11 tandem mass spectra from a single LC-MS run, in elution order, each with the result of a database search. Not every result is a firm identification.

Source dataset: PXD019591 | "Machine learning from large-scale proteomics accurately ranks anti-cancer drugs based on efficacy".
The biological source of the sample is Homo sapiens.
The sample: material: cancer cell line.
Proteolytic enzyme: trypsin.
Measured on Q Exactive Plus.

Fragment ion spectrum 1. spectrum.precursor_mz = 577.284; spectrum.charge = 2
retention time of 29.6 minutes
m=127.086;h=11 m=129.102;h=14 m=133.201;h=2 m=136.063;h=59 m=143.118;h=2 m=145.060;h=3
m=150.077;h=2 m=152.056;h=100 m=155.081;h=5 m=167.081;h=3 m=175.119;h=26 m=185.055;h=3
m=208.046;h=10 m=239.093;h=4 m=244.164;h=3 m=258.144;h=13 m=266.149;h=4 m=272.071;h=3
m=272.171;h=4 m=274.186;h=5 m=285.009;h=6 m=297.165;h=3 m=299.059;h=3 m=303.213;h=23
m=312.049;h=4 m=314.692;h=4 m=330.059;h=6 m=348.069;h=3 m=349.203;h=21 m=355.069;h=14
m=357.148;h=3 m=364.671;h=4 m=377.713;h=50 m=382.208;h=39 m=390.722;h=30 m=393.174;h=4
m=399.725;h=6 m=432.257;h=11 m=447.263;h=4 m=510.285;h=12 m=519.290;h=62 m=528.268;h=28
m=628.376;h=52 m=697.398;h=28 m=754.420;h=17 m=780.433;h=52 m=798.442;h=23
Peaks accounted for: b2 145.060 | y1 175.119 | b3 258.144 | y2 303.213 | y5(2+) 314.692 | y6-H3PO4(2+) 349.203 | y7-H3PO4(2+) 399.725 | y3 432.257 | y5 628.376 | y6-H3PO4 697.398 | y7-H3PO4 798.442
Best candidate: SGITS(+79.97)PVEKR
Probability correct: 0.99

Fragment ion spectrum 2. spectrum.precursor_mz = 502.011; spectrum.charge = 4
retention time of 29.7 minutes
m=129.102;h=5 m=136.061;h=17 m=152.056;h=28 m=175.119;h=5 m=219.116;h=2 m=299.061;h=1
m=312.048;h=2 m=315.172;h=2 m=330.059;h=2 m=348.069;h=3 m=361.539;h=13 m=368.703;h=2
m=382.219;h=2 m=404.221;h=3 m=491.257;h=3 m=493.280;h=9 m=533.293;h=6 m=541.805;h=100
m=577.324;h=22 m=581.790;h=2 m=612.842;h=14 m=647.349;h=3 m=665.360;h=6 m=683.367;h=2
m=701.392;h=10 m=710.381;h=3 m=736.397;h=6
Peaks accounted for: y1 175.119 | y9(3+) 361.539 | int PQR 382.219 | y3 404.221 | y4 491.257 | y8(2+) 493.280 | y9-NH3(2+) 533.293 | y9(2+) 541.805 | y10(2+) 577.324 | y11(2+) 612.842 | y12-H3PO4(2+) 647.349 | b7-H3PO4 683.367 | y6 701.392
Best candidate: KPLTSSS(+79.97)AAPQRPISTQR
Probability correct: 0.50
Could also be: KPLTS(+79.97)SSAAPQRPISTQR, probability 0.20; KPLTSS(+79.97)SAAPQRPISTQR, probability 0.10; KPLT(+79.97)SSSAAPQRPISTQR, probability 0.10
The fragments leave the site open.

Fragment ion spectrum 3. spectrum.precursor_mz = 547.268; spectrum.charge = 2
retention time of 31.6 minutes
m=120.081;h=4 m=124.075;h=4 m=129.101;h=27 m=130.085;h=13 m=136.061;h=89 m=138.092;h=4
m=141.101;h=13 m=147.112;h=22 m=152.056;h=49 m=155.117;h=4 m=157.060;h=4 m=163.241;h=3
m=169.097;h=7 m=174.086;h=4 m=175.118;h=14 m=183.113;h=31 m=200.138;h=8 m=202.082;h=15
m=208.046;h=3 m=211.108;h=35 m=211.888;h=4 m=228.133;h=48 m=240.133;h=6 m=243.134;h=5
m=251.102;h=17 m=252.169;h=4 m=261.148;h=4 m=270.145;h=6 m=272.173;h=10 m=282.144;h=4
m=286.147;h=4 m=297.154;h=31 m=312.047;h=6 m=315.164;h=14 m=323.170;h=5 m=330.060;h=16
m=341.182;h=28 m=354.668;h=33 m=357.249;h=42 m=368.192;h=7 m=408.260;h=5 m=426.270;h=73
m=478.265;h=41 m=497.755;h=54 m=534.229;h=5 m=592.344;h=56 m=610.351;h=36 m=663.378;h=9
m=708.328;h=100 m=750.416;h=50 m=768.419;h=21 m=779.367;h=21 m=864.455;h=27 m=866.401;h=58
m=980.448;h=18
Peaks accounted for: y1-H2O 129.101 | y1-NH3 130.085 | int AP-CO 141.101 | y1 147.112 | int AP 169.097 | int NS-CO 174.086 | a2 200.138 | int NS 202.082 | b2-NH3 211.108 | b2 228.133 | b3-H2O 297.154 | b3 315.164 | y6(2+) 354.668 | y3 357.249 | b4-H2O 368.192 | y4-H3PO4 426.270 | y6-H3PO4 610.351 | y6 708.328 | y8-H3PO4 768.419 | y7 779.367 | y8 866.401 | y9 980.448
Best candidate: INSAPSS(+79.97)PIK
Probability correct: 0.98

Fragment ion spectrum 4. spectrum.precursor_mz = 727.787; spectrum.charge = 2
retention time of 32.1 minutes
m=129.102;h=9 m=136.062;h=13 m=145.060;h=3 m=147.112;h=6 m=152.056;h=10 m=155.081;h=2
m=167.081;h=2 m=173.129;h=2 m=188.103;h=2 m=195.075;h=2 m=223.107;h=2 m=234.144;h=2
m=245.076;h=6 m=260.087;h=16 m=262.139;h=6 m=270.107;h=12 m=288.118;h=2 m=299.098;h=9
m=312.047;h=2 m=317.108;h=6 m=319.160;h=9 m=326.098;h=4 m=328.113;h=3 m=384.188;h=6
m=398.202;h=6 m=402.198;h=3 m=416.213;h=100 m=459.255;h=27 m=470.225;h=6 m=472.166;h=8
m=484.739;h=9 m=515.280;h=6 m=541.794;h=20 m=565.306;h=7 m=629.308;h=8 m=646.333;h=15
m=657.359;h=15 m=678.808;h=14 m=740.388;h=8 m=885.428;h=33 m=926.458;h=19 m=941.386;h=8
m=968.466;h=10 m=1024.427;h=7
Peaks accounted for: y1-H2O 129.102 | b2 145.060 | y1 147.112 | int PG 155.081 | int DE 245.076 | b3 260.087 | y2 262.139 | int PGD 270.107 | y3 319.160 | y4-H2O 398.202 | y4 416.213 | int PGSEV 470.225 | b5-H3PO4 472.166 | y10-H3PO4(2+) 484.739 | y5 515.280 | y9 885.428 | b10-H3PO4 941.386 | y10-H3PO4 968.466
Best candidate: SGDET(+79.97)PGSEVPGDK
Probability correct: 0.99

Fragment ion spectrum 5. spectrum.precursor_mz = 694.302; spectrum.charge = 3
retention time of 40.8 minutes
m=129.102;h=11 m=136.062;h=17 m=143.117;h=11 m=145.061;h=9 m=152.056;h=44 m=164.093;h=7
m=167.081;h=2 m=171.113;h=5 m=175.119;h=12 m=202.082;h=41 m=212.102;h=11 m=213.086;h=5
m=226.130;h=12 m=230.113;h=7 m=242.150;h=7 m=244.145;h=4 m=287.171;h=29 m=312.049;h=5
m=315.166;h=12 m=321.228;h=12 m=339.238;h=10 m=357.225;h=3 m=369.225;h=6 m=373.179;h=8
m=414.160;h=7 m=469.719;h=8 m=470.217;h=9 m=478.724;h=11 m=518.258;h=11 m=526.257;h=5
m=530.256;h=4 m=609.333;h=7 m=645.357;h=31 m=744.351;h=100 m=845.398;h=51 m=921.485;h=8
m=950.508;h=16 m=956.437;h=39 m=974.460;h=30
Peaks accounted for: b2 145.061 | y1 175.119 | y3(2+) 230.113 | b6 530.256
Best candidate: GSSNIAS(+79.97)S(+79.97)YLLQQLM(+15.99)HR
Probability correct: 0.20
Could also be: GSSNIAS(+79.97)SY(+79.97)LLQQLM(+15.99)HR, probability 0.15; GSSNIASS(+79.97)Y(+79.97)LLQQLM(+15.99)HR, probability 0.15; GSS(+79.97)NIAS(+79.97)SYLLQQLM(+15.99)HR, probability 0.10
The fragments leave the site open.

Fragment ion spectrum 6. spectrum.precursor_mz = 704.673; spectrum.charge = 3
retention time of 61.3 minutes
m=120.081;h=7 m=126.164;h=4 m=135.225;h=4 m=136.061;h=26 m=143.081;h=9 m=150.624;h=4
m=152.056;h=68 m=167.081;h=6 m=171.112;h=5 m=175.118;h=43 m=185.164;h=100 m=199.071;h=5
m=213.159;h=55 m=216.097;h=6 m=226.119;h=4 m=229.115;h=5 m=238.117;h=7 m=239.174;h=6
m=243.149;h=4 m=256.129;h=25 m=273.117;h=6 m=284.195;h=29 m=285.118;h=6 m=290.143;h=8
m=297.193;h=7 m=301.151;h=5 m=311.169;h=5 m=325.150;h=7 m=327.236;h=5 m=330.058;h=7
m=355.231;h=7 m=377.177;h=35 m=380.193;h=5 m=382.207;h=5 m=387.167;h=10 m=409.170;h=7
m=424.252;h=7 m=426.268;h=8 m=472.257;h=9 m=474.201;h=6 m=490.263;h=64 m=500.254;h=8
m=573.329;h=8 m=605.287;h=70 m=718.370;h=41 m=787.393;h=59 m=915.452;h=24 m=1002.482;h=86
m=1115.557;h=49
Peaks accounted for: int AA 143.081 | int VA 171.112 | y1 175.118 | a2 185.164 | b2 213.159 | int SQ 216.097 | int LD 229.115 | int ASP-H2O 238.117 | int ASP 256.129 | y2-NH3 273.117 | b3 284.195 | y2 290.143 | int AAAS 301.151 | a4 327.236 | b4 355.231 | y3 377.177 | int PSAM 387.167 | b5 426.268 | y4 490.263 | int PSAML 500.254 | y5 605.287 | y6 718.370 | y7-H3PO4 787.393 | y8-H3PO4 915.452 | y9-H3PO4 1002.482 | y10-H3PO4 1115.557
Best candidate: LVAAASPSAMLSQS(+79.97)LDLSDR
Probability correct: 0.98

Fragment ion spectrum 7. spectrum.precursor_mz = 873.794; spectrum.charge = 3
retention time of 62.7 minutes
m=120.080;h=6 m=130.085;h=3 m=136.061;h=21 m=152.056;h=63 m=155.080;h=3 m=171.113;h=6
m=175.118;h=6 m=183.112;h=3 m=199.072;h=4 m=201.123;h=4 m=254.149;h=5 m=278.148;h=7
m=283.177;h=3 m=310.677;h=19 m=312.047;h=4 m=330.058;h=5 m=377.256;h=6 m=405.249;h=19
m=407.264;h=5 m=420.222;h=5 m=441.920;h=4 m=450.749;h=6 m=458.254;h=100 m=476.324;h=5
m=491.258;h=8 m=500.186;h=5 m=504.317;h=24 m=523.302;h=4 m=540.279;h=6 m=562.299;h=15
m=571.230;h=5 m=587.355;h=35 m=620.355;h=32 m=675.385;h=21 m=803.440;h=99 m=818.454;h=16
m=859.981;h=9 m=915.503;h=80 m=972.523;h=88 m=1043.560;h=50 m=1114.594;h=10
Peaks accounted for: int GP 155.080 | int LG 171.113 | y1 175.118 | int VT-H2O 183.112 | int VT 201.123 | b3-H3PO4 278.148 | y6(2+) 310.677 | int PPPL 405.249 | int PPLV 407.264 | b5-H3PO4 420.222 | y9(2+) 458.254 | b6-H3PO4 491.258 | b5-H2O 500.186 | int PPPLV 504.317 | y5 523.302 | b7-H3PO4 562.299 | b6-H2O 571.230 | y6 620.355 | b8-H3PO4 675.385 | b10-H3PO4 803.440 | y8 818.454 | y18(2+) 859.981 | y9 915.503 | y10 972.523 | y11 1043.560 | y12 1114.594
Best candidate: T(+79.97)PPAAAALGAPPPLVTAAGPPTPPGPPR
Probability correct: 0.99

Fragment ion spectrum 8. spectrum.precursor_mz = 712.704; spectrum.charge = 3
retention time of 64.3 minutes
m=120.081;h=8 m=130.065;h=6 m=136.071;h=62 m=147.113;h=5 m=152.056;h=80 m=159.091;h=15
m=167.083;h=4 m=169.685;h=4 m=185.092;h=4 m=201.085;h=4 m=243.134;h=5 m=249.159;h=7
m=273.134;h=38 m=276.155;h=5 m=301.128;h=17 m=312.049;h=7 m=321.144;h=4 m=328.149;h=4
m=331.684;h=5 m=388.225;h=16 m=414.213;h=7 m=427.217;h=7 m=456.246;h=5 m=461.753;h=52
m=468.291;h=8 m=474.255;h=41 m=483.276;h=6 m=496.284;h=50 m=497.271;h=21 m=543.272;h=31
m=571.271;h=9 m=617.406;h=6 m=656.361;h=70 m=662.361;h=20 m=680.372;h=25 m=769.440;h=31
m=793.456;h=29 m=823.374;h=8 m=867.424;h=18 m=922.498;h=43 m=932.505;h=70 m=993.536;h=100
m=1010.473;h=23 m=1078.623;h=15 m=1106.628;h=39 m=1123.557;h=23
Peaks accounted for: y1 147.113 | int PS-H2O 167.083 | int PS 185.092 | int EA 201.085 | int LE 243.134 | y2 276.155 | int PTE 328.149 | b6-H2O(2+) 331.684 | b7-H2O(2+) 388.225 | int PSLE 427.217 | y4-H2O 456.246 | b8(2+) 461.753 | a4 468.291 | y4 474.255 | b4 496.284 | b9(2+) 497.271 | y5-H3PO4 543.272 | y6-H3PO4 656.361 | b6-H2O 662.361 | b6 680.372 | y7-H3PO4 769.440 | b7 793.456 | y7 867.424 | b8 922.498 | y8-H3PO4 932.505 | b9 993.536 | a10 1078.623 | b10 1106.628
Best candidate: REPIPSLEAIYLLS(+79.97)PTEK
Probability correct: 0.99

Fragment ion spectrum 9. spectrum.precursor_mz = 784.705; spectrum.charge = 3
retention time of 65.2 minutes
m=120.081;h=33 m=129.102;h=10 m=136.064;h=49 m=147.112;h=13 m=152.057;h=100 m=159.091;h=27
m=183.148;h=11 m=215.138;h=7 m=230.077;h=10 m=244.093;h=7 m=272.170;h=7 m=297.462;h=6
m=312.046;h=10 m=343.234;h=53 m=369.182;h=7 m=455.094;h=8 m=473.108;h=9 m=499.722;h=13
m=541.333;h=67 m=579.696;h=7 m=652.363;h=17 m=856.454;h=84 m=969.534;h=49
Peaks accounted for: y1-H2O 129.102 | y1 147.112 | imm(W) 159.091 | int LT 215.138 | b3-H3PO4 244.093 | y3 343.234 | y5 541.333 | y6-H2O 652.363 | y7 856.454 | y8 969.534
Best candidate: SSS(+79.97)PSASLTENELLWEPTPVK
Probability correct: 0.45
Could also be: SSSPSAS(+79.97)LTENELLWEPTPVK, probability 0.10; SS(+79.97)SPSASLTENELLWEPTPVK, probability 0.10; SSSPS(+79.97)ASLTENELLWEPTPVK, probability 0.10
The fragments leave the site open.

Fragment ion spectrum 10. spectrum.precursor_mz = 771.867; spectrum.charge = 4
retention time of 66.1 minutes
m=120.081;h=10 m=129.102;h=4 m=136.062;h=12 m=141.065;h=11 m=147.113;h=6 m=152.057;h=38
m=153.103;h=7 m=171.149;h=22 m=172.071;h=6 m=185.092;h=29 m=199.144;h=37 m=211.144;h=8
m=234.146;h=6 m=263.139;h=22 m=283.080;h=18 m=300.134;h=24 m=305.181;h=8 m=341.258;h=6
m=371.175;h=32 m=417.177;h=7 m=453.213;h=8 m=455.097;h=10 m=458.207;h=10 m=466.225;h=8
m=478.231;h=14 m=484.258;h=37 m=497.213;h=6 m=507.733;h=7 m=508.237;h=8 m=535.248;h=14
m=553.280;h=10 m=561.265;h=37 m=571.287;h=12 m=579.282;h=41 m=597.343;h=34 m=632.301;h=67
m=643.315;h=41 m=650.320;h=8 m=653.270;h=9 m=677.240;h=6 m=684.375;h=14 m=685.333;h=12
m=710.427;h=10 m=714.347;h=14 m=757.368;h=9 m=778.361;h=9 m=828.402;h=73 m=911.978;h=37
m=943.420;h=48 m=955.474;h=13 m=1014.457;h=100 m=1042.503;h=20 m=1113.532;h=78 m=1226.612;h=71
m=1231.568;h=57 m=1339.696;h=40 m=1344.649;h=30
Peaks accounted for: y1-H2O 129.102 | y1 147.113 | int NG 172.071 | b2-H3PO4 185.092 | y2 234.146 | y3 305.181 | int PMAA 371.175 | int PMAAL 484.258 | y11(2+) 507.733 | b5-H3PO4 508.237 | b6-H3PO4 579.282 | int PMAALI 597.343 | y7 643.315 | b7-H3PO4 650.320 | y8 714.347 | b8-H3PO4 778.361 | y9 828.402 | y19(2+) 911.978 | y10 943.420 | y11 1014.457 | y12 1113.532 | y13 1226.612 | y14 1339.696 | y28-NH3(2+) 1344.649
Best candidate: TT(+79.97)PPEAAQNGQSPMAALILVADNAGGSHASK
Probability correct: 0.50
Could also be: TTPPEAAQNGQS(+79.97)PMAALILVADNAGGSHASK, probability 0.40; T(+79.97)TPPEAAQNGQSPMAALILVADNAGGSHASK, probability 0.05
The fragments leave the site open.

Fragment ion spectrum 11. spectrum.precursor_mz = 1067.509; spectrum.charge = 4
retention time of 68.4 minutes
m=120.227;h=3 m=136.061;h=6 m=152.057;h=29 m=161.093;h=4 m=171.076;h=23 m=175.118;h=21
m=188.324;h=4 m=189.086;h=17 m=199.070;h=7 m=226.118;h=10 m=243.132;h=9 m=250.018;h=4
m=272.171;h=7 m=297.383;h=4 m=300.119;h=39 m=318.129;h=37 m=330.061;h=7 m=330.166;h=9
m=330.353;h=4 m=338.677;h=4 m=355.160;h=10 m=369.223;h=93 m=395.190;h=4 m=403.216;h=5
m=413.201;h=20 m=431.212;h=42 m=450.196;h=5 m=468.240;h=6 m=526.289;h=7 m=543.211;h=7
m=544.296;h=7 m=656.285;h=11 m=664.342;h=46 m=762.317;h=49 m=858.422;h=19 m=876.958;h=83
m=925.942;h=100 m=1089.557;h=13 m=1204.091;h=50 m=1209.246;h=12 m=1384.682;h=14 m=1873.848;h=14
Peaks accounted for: a2 161.093 | b2-H2O 171.076 | y1 175.118 | b2 189.086 | int PQ 226.118 | int EL 243.132 | y2 272.171 | b3-H2O 300.119 | b3 318.129 | int SEL 330.166 | int PQE 355.160 | y3 369.223 | a4 403.216 | b4-H2O 413.201 | b4 431.212 | b5-H2O 526.289 | b5 544.296 | int PDSENI 656.285 | y6-H3PO4 664.342 | y6 762.317 | y8-H3PO4 858.422 | y16-H3PO4(2+) 876.958 | y16(2+) 925.942
Best candidate: TSELLSGMGVSALEKEEPDSENIPQELLSNLGHPES(+79.97)PPR
Probability correct: 0.90